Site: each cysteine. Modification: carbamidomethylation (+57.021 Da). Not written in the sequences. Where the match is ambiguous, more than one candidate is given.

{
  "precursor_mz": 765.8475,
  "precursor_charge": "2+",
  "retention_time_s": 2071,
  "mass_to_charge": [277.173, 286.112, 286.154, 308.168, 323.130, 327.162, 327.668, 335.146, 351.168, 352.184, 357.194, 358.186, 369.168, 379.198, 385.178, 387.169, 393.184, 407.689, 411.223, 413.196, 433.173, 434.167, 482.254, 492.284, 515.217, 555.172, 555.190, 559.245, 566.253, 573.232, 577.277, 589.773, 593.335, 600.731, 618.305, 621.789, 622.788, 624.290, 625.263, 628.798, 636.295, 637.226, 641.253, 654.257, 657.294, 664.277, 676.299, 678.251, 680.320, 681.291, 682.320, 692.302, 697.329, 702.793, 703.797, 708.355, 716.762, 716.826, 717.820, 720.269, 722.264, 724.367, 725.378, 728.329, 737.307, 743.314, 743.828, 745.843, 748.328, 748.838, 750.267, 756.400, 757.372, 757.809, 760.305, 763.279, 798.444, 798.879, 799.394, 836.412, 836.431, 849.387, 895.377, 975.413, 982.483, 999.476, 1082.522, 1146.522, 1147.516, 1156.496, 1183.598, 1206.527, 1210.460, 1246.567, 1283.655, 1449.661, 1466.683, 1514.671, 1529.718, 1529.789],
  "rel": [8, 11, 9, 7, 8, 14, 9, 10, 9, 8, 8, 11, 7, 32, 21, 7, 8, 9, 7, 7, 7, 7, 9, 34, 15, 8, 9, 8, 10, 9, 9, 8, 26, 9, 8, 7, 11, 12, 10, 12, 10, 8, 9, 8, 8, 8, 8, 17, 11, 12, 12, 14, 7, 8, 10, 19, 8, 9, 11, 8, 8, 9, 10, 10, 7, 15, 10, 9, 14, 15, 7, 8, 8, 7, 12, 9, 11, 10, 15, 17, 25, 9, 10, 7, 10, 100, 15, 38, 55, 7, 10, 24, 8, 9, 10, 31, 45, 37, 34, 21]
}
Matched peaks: b(3) 286.112; y(3) 379.198; b(4) 385.178; y(4) 492.284; y(5) 593.335; b(6)-NH3 678.251; y(11)++ 680.320; y(6) 708.355; y(12)-H2O++ 728.329; y(7) 836.412; b(9)-CH4SO 975.413; y(8) 999.476; y(9) 1146.522; y(9) 13C 1147.516
Suggested sequence: GNNVM[Oxidation]YQDTIMTK
Confidence: very strong, 99%
Molecular formula: C63H103N17O23S2 | Calculated mass: 1529.6854 Da | Backbone bonds with an ion: 9 of 12 | Order not fixed by the main ion series: G1-N2, M11-K13

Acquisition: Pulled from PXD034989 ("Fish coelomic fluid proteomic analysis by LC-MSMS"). Proteolytic enzyme: trypsin. MS/MS acquired on timsTOF Pro.